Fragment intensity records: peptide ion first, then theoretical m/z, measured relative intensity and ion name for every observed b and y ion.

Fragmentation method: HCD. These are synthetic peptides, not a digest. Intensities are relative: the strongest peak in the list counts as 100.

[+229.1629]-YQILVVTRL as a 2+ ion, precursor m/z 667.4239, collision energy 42
132.102 = 4 <y_1>;
288.203 = 12 <y_2>;
389.251 = 11 <y_3>;
393.234 = 57 <b_1>;
488.319 = 10 <y_4>;
521.292 = 98 <b_2>;
587.388 = 24 <y_5>;
601.877 = 10 <b_8^2>;
634.376 = 100 <b_3>;
700.472 = 27 <y_6>;
747.460 = 91 <b_4>;
813.556 = 13 <y_7>;
846.529 = 54 <b_5>;
941.614 = 19 <y_8>;
945.597 = 11 <b_6>;
1046.645 = 5 <b_7>

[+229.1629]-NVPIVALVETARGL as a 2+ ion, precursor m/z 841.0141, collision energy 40
132.102 = 2 <y_1>;
344.213 = 100 <b_1>;
345.224 = 8 <y_3>;
416.262 = 3 <y_4>;
443.282 = 39 <b_2>;
517.309 = 12 <y_5>;
540.334 = 3 <b_3>;
646.352 = 3 <y_6>;
653.418 = 12 <b_4>;
745.420 = 4 <y_7>;
746.956 = 2 <b_12^2>;
752.487 = 7 <b_5>;
823.524 = 13 <b_6>;
858.504 = 4 <y_8>;
929.541 = 8 <y_9>;
936.608 = 5 <b_7>;
1028.610 = 7 <y_10>;
1035.676 = 2 <b_8>;
1141.694 = 3 <y_11>;
1164.719 = 1 <b_9>;
1238.747 = 43 <y_12>;
1337.815 = 4 <y_13>

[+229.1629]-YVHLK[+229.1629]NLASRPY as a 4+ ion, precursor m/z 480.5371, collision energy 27
279.134 = 6 <y_2>;
315.184 = 61 <b_3^2>;
367.239 = 50 <b_5^3>;
371.726 = 13 <b_4^2>;
393.234 = 7 <b_1>;
405.253 = 58 <b_6^3>;
442.948 = 50 <b_7^3>;
466.627 = 17 <b_8^3>;
476.616 = 7 <y_10^3>;
492.302 = 56 <b_2>;
495.638 = 1 <b_9^3>;
522.267 = 25 <y_4>;
547.672 = 5 <b_10^3>;
550.355 = 7 <b_5^2>;
589.348 = 100 <y_8^2>;
593.304 = 68 <y_5>;
607.377 = 8 <b_6^2>;
629.361 = 43 <b_3>;
645.890 = 62 <y_9^2>;
663.919 = 1 <b_7^2>;
706.388 = 16 <y_6>;
714.420 = 3 <y_10^2>;
820.431 = 35 <y_7>

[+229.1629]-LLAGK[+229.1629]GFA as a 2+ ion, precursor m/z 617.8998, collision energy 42
237.123 = 1 <y_2>;
343.254 = 100 <b_1>;
456.338 = 61 <b_2>;
471.331 = 12 <b_5^2>;
499.842 = 11 <b_6^2>;
527.375 = 30 <b_3>;
573.376 = 7 <b_7^2>;
584.397 = 16 <b_4>;
651.403 = 11 <y_4>;
708.424 = 33 <y_5>;
779.461 = 38 <y_6>;
892.545 = 31 <y_7>

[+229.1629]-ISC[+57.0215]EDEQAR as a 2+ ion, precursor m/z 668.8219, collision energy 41
175.119 = 99 <y_1>;
246.156 = 15 <y_2>;
343.254 = 36 <b_1>;
374.215 = 44 <y_3>;
430.286 = 24 <b_2>;
503.257 = 100 <y_4>;
590.317 = 25 <b_3>;
618.284 = 21 <y_5>;
719.360 = 24 <b_4>;
747.327 = 7 <y_6>;
834.386 = 76 <b_5>;
907.357 = 7 <y_7>;
963.429 = 27 <b_6>;
994.389 = 47 <y_8>;
1091.488 = 10 <b_7>

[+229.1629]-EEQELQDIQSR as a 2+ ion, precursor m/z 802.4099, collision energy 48
175.119 = 93 <y_1>;
262.151 = 32 <y_2>;
359.213 = 88 <b_1>;
390.210 = 20 <y_3>;
488.255 = 79 <b_2>;
503.294 = 100 <y_4>;
616.314 = 68 <b_3>;
618.321 = 9 <y_5>;
745.357 = 90 <b_4>;
746.379 = 17 <y_6>;
858.441 = 15 <b_5>;
859.463 = 10 <y_7>;
986.499 = 4 <b_6>;
988.506 = 2 <y_8>;
1101.526 = 13 <b_7>;
1116.564 = 2 <y_9>;
1245.607 = 2 <y_10>

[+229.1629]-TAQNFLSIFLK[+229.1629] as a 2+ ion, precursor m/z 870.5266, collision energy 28
331.218 = 38 <b_1>;
376.276 = 100 <y_1>;
402.255 = 37 <b_2>;
489.360 = 44 <y_2>;
530.314 = 40 <b_3>;
636.428 = 76 <y_3>;
644.357 = 35 <b_4>;
749.512 = 26 <y_4>;
791.425 = 43 <b_5>;
836.544 = 54 <y_5>;
904.509 = 49 <b_6>;
949.628 = 32 <y_6>;
991.541 = 28 <b_7>;
1096.697 = 23 <y_7>;
1104.625 = 36 <b_8>;
1210.740 = 17 <y_8>;
1251.693 = 25 <b_9>;
1338.798 = 23 <y_9>;
1364.778 = 25 <b_10>;
1409.835 = 17 <y_10>

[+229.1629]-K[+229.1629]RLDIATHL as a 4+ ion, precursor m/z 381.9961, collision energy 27
132.102 = 21 <y_1>;
248.515 = 4 <b_2^3>;
269.161 = 10 <y_2>;
294.218 = 1 <b_1^2>;
324.552 = 100 <b_4^3>;
362.246 = 6 <b_5^3>;
370.208 = 5 <y_3>;
372.268 = 2 <b_2^2>;
385.925 = 29 <b_6^3>;
419.608 = 74 <b_7^3>;
441.246 = 6 <y_4>;
465.294 = 17 <b_8^3>;
486.324 = 13 <b_4^2>;
542.866 = 5 <b_5^2>;
554.330 = 7 <y_5>;
578.384 = 23 <b_6^2>;
628.908 = 41 <b_7^2>